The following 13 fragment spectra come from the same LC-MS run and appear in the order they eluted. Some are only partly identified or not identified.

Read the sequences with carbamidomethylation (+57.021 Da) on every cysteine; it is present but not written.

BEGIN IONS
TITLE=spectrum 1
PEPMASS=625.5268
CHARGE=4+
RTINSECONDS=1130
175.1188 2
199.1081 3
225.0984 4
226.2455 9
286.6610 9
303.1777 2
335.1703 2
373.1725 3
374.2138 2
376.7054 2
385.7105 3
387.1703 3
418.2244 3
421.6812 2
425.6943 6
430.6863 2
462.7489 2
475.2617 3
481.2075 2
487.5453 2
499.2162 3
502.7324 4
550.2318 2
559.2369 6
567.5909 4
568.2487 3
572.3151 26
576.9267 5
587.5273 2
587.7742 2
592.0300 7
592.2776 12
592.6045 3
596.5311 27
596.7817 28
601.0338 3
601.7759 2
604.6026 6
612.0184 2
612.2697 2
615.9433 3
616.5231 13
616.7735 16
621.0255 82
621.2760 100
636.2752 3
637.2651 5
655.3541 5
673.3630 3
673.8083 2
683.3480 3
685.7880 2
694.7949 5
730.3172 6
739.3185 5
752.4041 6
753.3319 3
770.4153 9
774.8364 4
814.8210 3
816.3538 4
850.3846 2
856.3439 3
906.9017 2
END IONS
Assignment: HSHHHHSSSTPSSAAT(+79.97)PTPTAGAR
Reliability: very low
Other candidates: HSHHHHSSST(+79.97)PSSAATPTPTAGAR (very low); HSHHHHSSSTPSSAATPT(+79.97)PTAGAR (very low); HSHHHHSSS(+79.97)TPSSAATPTPTAGAR (very low)
These differ only in where the modification sits.
Fragment assignments (first sequence):
mz,ion
175.12,y(1)
303.18,y(3)
374.21,y(4)
475.26,y(5)
572.32,y(6)
286.66,y(6)^2
673.36,y(7)
770.42,y(8)
385.71,y(8)^2
225.10,b(2)
499.22,b(4)
636.28,b(5)
387.17,b(6)^2
430.69,b(7)^2
616.77,b(11)^2
739.32,b(14)^2
774.84,b(15)^2
655.35,y(7)-H2O
752.40,y(8)-H2O
376.71,y(8)-H2O^2
462.75,y(10)-H3PO4^2
502.73,y(10)-H2O^2
673.81,y(14)-H2O^2
481.21,b(4)-H2O
421.68,b(7)-H2O^2
559.24,b(10)-H2O^2
694.79,b(13)-H2O^2
730.32,b(14)-H2O^2
816.35,b(16)-H3PO4^2
856.34,b(16)-H2O^2
601.03,parent-H3PO4^4
621.03,parent-H2O^4
621.28,parent-NH3^4
199.11,internal TP
373.17,internal SSTP

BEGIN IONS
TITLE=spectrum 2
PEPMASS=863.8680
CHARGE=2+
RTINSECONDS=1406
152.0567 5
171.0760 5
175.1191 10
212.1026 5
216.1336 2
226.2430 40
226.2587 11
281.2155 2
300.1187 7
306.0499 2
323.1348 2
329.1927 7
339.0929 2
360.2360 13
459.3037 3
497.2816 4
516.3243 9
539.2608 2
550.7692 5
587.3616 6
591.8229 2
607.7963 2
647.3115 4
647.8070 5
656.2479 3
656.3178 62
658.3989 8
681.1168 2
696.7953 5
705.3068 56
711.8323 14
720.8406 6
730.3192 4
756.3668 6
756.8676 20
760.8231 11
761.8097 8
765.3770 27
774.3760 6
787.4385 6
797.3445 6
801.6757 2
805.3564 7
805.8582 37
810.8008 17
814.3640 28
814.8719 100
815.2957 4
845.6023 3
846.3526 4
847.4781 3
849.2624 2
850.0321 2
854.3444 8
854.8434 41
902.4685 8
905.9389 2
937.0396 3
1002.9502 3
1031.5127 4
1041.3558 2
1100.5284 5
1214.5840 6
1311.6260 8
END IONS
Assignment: TSEPNS(+79.97)EDEAAGVGKR
Reliability: very high
Mods: phosphorylation on S6
Fragment assignments:
mz,ion
175.12,y(1)
360.24,y(3)
459.30,y(4)
516.32,y(5)
587.36,y(6)
658.40,y(7)
787.44,y(8)
902.47,y(9)
1031.51,y(10)
705.31,y(13)^2
1100.53,y(11)-H3PO4
550.77,y(11)-H3PO4^2
1214.58,y(12)-H3PO4
607.80,y(12)-H3PO4^2
1311.63,y(13)-H3PO4
656.32,y(13)-H3PO4^2
696.80,y(13)-NH3^2
720.84,y(14)-H3PO4^2
760.82,y(14)-H2O^2
171.08,b(2)-H2O
300.12,b(3)-H2O
814.87,parent-H3PO4^2
212.10,internal PN

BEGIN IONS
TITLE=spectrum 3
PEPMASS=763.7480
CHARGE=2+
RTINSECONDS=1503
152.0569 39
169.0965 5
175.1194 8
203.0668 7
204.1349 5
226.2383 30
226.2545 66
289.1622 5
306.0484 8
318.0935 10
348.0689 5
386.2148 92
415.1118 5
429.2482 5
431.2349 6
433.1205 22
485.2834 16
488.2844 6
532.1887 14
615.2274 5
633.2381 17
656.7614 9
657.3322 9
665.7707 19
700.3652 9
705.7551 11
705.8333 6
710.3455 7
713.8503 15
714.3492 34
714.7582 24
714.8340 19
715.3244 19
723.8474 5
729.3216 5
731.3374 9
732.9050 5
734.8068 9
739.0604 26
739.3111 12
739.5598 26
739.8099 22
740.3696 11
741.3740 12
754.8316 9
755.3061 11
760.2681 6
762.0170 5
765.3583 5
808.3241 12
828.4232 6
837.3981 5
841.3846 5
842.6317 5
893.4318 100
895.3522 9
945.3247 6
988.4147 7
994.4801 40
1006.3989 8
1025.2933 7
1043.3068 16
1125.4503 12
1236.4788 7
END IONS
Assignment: S(+79.97)SGEM(+15.99)S(+79.97)DGDVPGGR
Reliability: moderate
Other candidates: SS(+79.97)GEM(+15.99)S(+79.97)DGDVPGGR (very low)
These differ only in where the modification sits.
Fragment assignments (first sequence):
mz,ion
175.12,y(1)
289.16,y(3)
386.21,y(4)
485.28,y(5)
657.33,y(7)
841.38,y(9)-H3PO4
988.41,y(10)-H3PO4
1043.31,b(10)-H3PO4
714.76,parent-H3PO4^2
Probably mixed in: DSDDVTPSSSSSSVR (2+), giving b(2) 203.07, b(3) 318.09, b(4) 433.12, b(5) 532.19, b(6) 633.24, y(9) 893.43, y(10) 994.48

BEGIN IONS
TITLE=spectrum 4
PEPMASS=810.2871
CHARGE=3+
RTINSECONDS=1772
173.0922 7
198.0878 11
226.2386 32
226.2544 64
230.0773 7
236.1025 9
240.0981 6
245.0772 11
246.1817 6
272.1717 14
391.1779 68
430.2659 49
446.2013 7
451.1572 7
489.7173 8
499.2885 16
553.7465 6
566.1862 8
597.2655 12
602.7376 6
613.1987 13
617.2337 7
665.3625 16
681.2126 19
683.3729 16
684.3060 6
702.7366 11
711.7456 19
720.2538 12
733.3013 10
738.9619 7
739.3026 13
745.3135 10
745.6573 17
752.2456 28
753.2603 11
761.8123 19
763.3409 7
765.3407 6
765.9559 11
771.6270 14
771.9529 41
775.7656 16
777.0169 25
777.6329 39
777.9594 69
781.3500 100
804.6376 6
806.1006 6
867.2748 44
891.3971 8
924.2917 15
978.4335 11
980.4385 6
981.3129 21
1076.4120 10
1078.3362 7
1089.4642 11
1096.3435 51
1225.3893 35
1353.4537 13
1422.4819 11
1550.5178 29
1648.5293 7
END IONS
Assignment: (-17.03)-QDHSDDADGGDEQS(+79.97)QPSS(+79.97)PSVK
Reliability: very high
Mods: cyclisation to pyroglutamate on the N-terminus, phosphorylation on S14 and phosphorylation on S18
Fragment assignments:
mz,ion
246.18,y(2)
430.27,y(4)
597.27,y(5)
684.31,y(6)
781.35,y(7)
391.18,y(7)^2
1076.41,y(9)
602.74,y(10)^2
451.16,b(4)
566.19,b(5)
681.21,b(6)
752.25,b(7)
867.27,b(8)
924.29,b(9)
981.31,b(10)
1096.34,b(11)
1225.39,b(12)
613.20,b(12)^2
1353.45,b(13)
499.29,y(5)-H3PO4
683.37,y(7)-H3PO4
763.34,y(7)-H2O
891.40,y(8)-H2O
446.20,y(8)-H2O^2
978.43,y(9)-H3PO4
489.72,y(9)-H3PO4^2
553.75,y(10)-H3PO4^2
1078.34,b(11)-H2O
1422.48,b(14)-H3PO4
711.75,b(14)-H3PO4^2
1550.52,b(15)-H3PO4
775.77,b(15)-H3PO4^2
777.63,parent-H3PO4^3
230.08,internal DGG
245.08,internal DE

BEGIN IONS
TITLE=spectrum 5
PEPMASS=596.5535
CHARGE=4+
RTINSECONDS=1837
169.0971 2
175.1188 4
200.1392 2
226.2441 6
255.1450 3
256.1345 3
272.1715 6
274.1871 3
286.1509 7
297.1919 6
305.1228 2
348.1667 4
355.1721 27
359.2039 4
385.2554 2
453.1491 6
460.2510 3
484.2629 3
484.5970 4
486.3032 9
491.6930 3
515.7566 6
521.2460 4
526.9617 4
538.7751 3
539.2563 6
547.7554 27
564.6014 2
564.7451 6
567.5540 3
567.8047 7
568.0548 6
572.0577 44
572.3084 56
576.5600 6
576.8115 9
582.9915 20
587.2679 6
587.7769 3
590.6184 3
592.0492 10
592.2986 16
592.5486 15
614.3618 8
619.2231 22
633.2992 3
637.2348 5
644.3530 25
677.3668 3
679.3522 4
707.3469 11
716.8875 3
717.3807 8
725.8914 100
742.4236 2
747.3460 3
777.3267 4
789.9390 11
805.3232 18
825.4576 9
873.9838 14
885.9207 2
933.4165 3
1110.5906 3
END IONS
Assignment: RES(+79.97)PSPAKPSRPSPSQQTIPR
Reliability: very high
Mods: phosphorylation on S3
Fragment assignments:
mz,ion
175.12,y(1)
272.17,y(2)
385.26,y(3)
486.30,y(4)
614.36,y(5)
742.42,y(6)
1110.59,y(10)
677.37,y(12)^2
725.89,y(13)^2
484.26,y(13)^3
789.94,y(14)^2
526.96,y(14)^3
825.46,y(15)^2
873.98,y(16)^2
582.99,y(16)^3
644.35,y(18)^3
286.15,b(2)
453.15,b(3)
637.23,b(5)
805.32,b(7)
933.42,b(8)
590.62,b(16)^3
633.30,b(17)^3
255.15,y(2)-NH3
716.89,y(13)-H2O^2
717.38,y(13)-NH3^2
355.17,b(3)-H3PO4
539.26,b(5)-H3PO4
619.22,b(5)-H2O
707.35,b(7)-H3PO4
777.33,a(7)
572.06,parent-H3PO4^4
592.05,parent-H2O^4
592.30,parent-NH3^4
169.10,internal PA
200.14,internal AK
297.19,internal PAK
484.60,y(13)^3+i
572.31,parent-H3PO4^4+i
592.55,parent-NH3^4+i

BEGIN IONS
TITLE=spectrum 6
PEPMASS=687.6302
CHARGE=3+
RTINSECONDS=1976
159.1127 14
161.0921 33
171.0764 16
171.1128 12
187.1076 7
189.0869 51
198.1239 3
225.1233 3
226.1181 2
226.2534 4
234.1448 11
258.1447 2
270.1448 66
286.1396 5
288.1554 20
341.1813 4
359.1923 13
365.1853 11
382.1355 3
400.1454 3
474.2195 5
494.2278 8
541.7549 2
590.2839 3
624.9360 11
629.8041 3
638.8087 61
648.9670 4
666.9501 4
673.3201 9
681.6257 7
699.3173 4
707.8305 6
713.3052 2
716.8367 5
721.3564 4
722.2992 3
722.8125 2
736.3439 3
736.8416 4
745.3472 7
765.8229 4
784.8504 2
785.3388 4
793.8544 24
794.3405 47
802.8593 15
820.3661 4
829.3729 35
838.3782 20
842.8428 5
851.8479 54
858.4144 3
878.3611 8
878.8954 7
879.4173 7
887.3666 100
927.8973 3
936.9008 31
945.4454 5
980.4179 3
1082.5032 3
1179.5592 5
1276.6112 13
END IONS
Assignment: TSVADGSS(+79.97)PPHSHNIEMSK
Reliability: very high
Mods: phosphorylation on S8 | Source protein: Syntaxin-122 (SYP122, Q9SVC2)
Fragment assignments:
mz,ion
234.14,y(2)
365.19,y(3)
494.23,y(4)
721.36,y(6)
858.41,y(7)
945.45,y(8)
1082.50,y(9)
541.75,y(9)^2
1179.56,y(10)
590.28,y(10)^2
1276.61,y(11)
638.81,y(11)^2
765.82,y(13)^2
794.34,y(14)^2
851.85,y(15)^2
887.37,y(16)^2
936.90,y(17)^2
624.94,y(17)^3
980.42,y(18)^2
189.09,b(2)
288.16,b(3)
359.19,b(4)
474.22,b(5)
629.80,y(11)-H2O^2
673.32,y(12)-H3PO4^2
713.31,y(12)-H2O^2
716.84,y(13)-H3PO4^2
745.35,y(14)-H3PO4^2
802.86,y(15)-H3PO4^2
842.84,y(15)-H2O^2
838.38,y(16)-H3PO4^2
878.36,y(16)-H2O^2
927.90,y(17)-H2O^2
171.08,b(2)-H2O
270.14,b(3)-H2O
341.18,b(4)-H2O
161.09,a(2)
681.63,parent-H2O^3
159.11,internal SV-CO
171.11,internal VA
187.11,internal SV
258.14,internal SVA
286.14,internal VAD

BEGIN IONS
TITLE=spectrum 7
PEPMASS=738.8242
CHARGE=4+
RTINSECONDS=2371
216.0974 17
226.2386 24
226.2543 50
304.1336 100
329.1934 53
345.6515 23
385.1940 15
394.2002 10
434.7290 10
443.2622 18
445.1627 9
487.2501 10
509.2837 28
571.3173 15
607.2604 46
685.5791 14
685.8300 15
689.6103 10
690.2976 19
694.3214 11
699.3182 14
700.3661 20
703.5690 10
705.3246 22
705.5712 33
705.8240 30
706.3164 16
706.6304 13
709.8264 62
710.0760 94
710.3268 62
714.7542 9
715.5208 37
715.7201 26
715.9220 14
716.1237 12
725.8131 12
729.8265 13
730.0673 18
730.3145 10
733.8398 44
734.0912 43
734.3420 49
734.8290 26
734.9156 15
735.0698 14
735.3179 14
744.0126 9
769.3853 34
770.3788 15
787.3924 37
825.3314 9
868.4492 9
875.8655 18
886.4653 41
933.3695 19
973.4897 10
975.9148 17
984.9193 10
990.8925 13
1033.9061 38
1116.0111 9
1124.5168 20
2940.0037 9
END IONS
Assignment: KSQVQESVSNDTM(+15.99)VKPDSSTT(+79.97)PT(+79.97)PGR
Reliability: high
Mods: oxidation on M13, phosphorylation on T21 and phosphorylation on T23 | Source protein: Phototropin-2 (PHOT2, P93025)
Fragment assignments:
mz,ion
329.19,y(3)
607.26,y(5)
304.13,y(5)^2
445.16,y(7)^2
825.33,y(14)^2
875.87,y(15)^2
933.37,y(16)^2
1033.91,y(18)^2
689.61,y(18)^3
443.26,b(4)
571.32,b(5)
700.37,b(6)
787.39,b(7)
394.20,b(7)^2
886.47,b(8)
973.49,b(9)
487.25,b(9)^2
509.28,y(5)-H3PO4
690.30,y(6)-H3PO4
345.65,y(6)-H3PO4^2
984.92,y(18)-H3PO4^2
769.39,b(7)-H2O
770.38,b(7)-NH3
385.19,b(7)-H2O^2
868.45,b(8)-H2O
434.73,b(8)-H2O^2
1124.52,b(21)-H3PO4^2
216.10,internal SQ

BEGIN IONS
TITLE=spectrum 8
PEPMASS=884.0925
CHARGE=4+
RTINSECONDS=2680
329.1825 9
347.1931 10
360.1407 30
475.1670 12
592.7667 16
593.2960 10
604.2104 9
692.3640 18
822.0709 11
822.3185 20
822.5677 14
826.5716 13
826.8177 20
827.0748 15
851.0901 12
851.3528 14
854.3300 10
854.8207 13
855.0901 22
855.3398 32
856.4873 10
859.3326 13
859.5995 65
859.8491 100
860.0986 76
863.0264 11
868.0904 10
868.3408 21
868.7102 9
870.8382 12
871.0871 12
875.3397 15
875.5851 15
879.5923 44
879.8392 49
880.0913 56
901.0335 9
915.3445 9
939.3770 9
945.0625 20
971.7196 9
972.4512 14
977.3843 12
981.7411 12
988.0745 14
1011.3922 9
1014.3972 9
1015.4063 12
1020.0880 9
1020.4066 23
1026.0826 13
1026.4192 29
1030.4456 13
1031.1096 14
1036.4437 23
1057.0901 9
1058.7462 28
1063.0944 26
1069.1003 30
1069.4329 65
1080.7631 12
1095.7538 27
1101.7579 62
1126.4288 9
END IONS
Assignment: TEEDENDDEDHEHKDDKTS(+79.97)PDS(+79.97)IVM(+15.99)VEAK
Reliability: moderate
Other candidates: TEEDENDDEDHEHKDDKT(+79.97)SPDS(+79.97)IVM(+15.99)VEAK (very low)
These differ only in where the modification sits.
Fragment assignments (first sequence):
mz,ion
347.19,y(3)
593.30,y(5)
692.36,y(6)
972.45,y(8)
592.77,y(10)^2
901.03,y(22)^3
939.38,y(23)^3
977.38,y(24)^3
1020.41,y(25)^3
1058.75,y(26)^3
1101.76,y(27)^3
826.57,y(27)^4
360.14,b(3)
475.17,b(4)
604.21,b(5)
329.18,y(3)-H2O
1126.43,b(19)-H3PO4^2
859.60,parent-H3PO4^4
868.09,parent-CH4SO^4
879.59,parent-H2O^4
879.84,parent-NH3^4
826.82,y(27)^4+i
827.07,y(27)^4+2i
859.85,parent-H3PO4^4+i
860.10,parent-H3PO4^4+2i
868.34,parent-CH4SO^4+i
880.09,parent-NH3^4+i

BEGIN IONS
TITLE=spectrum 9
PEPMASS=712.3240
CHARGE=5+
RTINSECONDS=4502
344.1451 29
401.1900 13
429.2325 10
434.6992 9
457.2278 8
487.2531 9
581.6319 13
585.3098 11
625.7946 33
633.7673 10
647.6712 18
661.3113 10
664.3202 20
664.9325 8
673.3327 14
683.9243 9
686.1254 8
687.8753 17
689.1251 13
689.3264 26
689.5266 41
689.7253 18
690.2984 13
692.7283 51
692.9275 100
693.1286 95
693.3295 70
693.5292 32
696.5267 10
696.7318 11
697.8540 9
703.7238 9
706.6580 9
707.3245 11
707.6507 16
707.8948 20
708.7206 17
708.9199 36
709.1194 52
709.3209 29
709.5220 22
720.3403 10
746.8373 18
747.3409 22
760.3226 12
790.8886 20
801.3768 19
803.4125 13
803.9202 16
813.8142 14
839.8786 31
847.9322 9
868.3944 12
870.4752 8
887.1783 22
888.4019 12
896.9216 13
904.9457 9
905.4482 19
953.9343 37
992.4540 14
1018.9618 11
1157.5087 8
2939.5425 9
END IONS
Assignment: HS(+79.97)GSNT(+79.97)PFSSRPTTPTHGSSPIHLLHNFNNR
Reliability: very low
Other candidates: HSGS(+79.97)NT(+79.97)PFSSRPTTPTHGSSPIHLLHNFNNR (very low); HSGSNT(+79.97)PFSSRPTT(+79.97)PTHGSSPIHLLHNFNNR (very low)
These differ only in where the modification sits.
Fragment assignments (first sequence):
mz,ion
664.32,y(5)
801.38,y(6)
401.19,y(6)^2
687.88,y(11)^2
803.41,y(14)^2
581.63,y(15)^3
647.67,y(17)^3
760.32,b(14)-H3PO4^2
692.73,parent-H3PO4^5
708.72,parent-H2O^5
708.92,parent-NH3^5
692.93,parent-H3PO4^5+i
693.13,parent-H3PO4^5+2i
693.33,parent-H3PO4^5+3i
709.12,parent-NH3^5+i
709.32,parent-NH3^5+2i
709.52,parent-NH3^5+3i
803.92,y(14)^2+i

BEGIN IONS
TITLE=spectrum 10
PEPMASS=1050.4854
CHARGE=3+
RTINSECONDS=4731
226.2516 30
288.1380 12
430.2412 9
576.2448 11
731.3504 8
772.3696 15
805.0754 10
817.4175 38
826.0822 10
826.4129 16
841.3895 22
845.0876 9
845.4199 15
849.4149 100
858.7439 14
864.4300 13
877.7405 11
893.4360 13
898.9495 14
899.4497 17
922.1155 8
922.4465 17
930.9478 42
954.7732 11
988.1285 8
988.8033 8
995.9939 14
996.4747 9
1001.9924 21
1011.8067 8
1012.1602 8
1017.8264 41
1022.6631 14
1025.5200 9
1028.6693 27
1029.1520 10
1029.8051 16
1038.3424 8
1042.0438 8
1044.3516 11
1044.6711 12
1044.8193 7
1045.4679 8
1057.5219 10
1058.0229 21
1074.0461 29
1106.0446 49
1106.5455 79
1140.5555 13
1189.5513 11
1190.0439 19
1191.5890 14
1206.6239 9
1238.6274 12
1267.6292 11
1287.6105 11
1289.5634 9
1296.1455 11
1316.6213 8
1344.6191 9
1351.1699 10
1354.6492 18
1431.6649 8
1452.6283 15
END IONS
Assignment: GMVSSGGPVS(+79.97)PGPVYPGGRPGAGGLM(+15.99)PGM(+15.99)PGTR
Reliability: high
Mods: phosphorylation on S10, oxidation on M26 and oxidation on M29
Fragment assignments:
mz,ion
430.24,y(4)
731.35,y(7)
849.41,y(18)^2
930.95,y(19)^2
1057.52,y(22)^2
1106.04,y(23)^2
1189.55,y(24)^2
1287.61,y(26)^2
1344.62,y(28)^2
1431.66,y(30)^2
954.77,y(30)^3
288.14,b(3)
576.24,b(7)
772.37,b(9)
1289.56,b(14)
1452.63,b(15)
817.42,y(18)-CH4SO^2
898.95,y(19)-CH4SO^2
1025.52,y(22)-CH4SO^2
1074.05,y(23)-CH4SO^2
1140.56,y(24)-H3PO4^2
1238.63,y(26)-H3PO4^2
841.39,b(10)-H3PO4
1191.59,b(14)-H3PO4
1354.65,b(15)-H3PO4
1017.83,parent-H3PO4^3
1029.15,parent-CH4SO^3
1044.82,parent-NH3^3
899.45,y(19)-CH4SO^2+i
1058.02,y(22)^2+i
1106.55,y(23)^2+i
1190.04,y(24)^2+i

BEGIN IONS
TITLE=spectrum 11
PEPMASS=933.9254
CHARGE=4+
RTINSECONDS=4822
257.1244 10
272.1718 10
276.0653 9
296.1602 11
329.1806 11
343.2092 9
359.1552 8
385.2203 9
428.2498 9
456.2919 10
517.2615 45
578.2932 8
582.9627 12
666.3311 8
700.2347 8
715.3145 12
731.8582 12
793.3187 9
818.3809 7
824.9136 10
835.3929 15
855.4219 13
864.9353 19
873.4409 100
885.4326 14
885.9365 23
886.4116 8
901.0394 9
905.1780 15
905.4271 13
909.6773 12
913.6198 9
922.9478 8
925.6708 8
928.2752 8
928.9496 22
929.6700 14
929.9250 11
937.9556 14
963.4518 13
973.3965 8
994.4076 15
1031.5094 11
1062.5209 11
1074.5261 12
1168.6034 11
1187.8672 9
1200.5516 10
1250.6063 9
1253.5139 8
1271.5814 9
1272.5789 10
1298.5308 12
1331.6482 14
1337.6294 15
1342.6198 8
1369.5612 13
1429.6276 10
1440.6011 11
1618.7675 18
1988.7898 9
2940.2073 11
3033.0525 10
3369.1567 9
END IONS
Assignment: TAGETS(+79.97)EEDGLKTDASSVEPPTLSSTVQSEAYHTK
Reliability: low
Other candidates: TAGET(+79.97)SEEDGLKTDASSVEPPTLSSTVQSEAYHTK (very low); TAGETSEEDGLKT(+79.97)DASSVEPPTLSSTVQSEAYHTK (very low)
These differ only in where the modification sits.
Fragment assignments (first sequence):
mz,ion
385.22,y(3)
835.39,y(7)
963.45,y(8)
1062.52,y(9)
1250.61,y(11)
1337.63,y(12)
824.91,y(15)^2
873.44,y(16)^2
937.96,y(17)^2
1074.53,y(20)^2
359.16,b(4)
1298.53,b(12)
793.32,b(15)^2
994.41,b(19)^2
864.94,y(16)-NH3^2
928.95,y(17)-H2O^2
1200.55,b(12)-H3PO4
929.67,parent-NH3^4
296.16,internal PPT
329.18,internal TVQ
929.93,parent-NH3^4+i

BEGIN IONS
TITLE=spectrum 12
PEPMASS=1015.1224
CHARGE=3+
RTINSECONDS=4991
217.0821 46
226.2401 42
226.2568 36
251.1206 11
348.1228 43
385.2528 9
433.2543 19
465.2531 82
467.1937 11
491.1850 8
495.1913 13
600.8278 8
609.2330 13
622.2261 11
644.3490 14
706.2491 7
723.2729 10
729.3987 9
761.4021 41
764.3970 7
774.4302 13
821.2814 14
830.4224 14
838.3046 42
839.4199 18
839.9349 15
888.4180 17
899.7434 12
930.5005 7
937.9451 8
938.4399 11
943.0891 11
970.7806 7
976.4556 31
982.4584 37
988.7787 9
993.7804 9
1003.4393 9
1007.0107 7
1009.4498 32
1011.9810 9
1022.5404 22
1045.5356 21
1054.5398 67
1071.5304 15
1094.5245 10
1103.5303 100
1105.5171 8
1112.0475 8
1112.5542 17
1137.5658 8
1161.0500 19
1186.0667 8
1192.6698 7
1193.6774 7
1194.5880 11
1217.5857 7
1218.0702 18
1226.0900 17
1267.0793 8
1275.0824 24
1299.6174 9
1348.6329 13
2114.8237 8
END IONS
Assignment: TDMFNNDPSFVSS(+79.97)PHSTGIPGSM(+15.99)RPLR
Reliability: moderate
Other candidates: TDMFNNDPSFVS(+79.97)SPHSTGIPGSM(+15.99)RPLR (very low)
These differ only in where the modification sits.
Fragment assignments (first sequence):
mz,ion
385.25,y(3)
465.25,y(8)^2
600.83,y(11)^2
644.35,y(12)^2
761.40,y(14)^2
888.42,y(16)^2
937.95,y(17)^2
1103.53,y(20)^2
1161.05,y(21)^2
1218.07,y(22)^2
1275.08,y(23)^2
1348.63,y(24)^2
943.09,y(25)^3
217.08,b(2)
348.12,b(3)
495.19,b(4)
609.23,b(5)
723.27,b(6)
838.30,b(7)
433.25,y(8)-CH4SO^2
729.40,y(14)-CH4SO^2
839.42,y(16)-H3PO4^2
1054.54,y(20)-H3PO4^2
1071.53,y(20)-CH4SO^2
1094.52,y(20)-H2O^2
1112.05,y(21)-H3PO4^2
1186.07,y(22)-CH4SO^2
1226.09,y(23)-H3PO4^2
1299.62,y(24)-H3PO4^2
706.25,b(6)-NH3
821.28,b(7)-NH3
467.19,a(4)
982.46,parent-H3PO4^3
1009.45,parent-NH3^3
938.44,y(17)^2+i
1112.55,y(21)-H3PO4^2+i

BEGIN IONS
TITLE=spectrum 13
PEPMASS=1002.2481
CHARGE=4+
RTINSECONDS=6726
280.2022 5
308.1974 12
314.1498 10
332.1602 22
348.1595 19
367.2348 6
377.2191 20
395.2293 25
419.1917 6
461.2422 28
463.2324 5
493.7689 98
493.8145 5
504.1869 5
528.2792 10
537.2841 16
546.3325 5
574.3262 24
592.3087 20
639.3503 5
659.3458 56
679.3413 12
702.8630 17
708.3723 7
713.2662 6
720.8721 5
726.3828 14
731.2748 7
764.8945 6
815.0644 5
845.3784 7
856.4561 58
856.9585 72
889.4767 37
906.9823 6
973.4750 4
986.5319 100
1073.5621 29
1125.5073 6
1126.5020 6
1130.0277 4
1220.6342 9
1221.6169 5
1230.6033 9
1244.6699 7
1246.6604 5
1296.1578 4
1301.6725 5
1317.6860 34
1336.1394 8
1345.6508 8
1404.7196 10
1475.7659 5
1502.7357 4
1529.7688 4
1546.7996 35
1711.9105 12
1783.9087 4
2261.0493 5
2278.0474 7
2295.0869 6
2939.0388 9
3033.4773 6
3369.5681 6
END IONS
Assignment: SIM(+15.99)IIKPPGYQGSSAPAS(+79.97)PAGSTPPLSPFSPPLSPFSGGK
Reliability: high
Mods: oxidation on M3 and phosphorylation on S18 | Source protein: Dormancy-associated protein homolog 3 (At1g56220, Q8LD26)
Fragment assignments:
mz,ion
592.31,y(6)
679.34,y(7)
889.48,y(9)
986.53,y(10)
493.77,y(10)^2
1073.56,y(11)
537.28,y(11)^2
1220.63,y(12)
1317.69,y(13)
659.35,y(13)^2
1404.72,y(14)
702.86,y(14)^2
1711.91,y(17)
856.46,y(17)^2
906.98,y(18)^2
1230.60,y(25)^2
348.16,b(3)
461.24,b(4)
574.33,b(5)
1244.67,b(11)
1475.77,b(14)
1546.80,b(15)
2295.09,b(23)
528.28,y(11)-H2O^2
1529.77,b(15)-NH3
764.89,b(15)-H2O^2
1783.91,b(18)-H3PO4
2278.05,b(23)-NH3
1296.16,b(27)-H3PO4^2
1336.14,b(27)-H2O^2
546.33,a(5)
308.20,internal PPL
314.15,internal SPF-H2O
332.16,internal SPF
395.23,internal PPLS
419.19,internal SPFS
504.19,internal PAS(+79.97)PA
639.35,internal PPLSPF
856.96,y(17)^2+i

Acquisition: Organism: Arabidopsis thaliana. The sample: strain: Col-0; genotype: wild type; material: shoot; treatment: abscisic acid (ABA); dose: 50 µM; time: 90 min; extract: phosphopeptide enrichment (HAMMOC). Peptides were produced with trypsin as the protease. These are HCD spectra acquired on Q Exactive.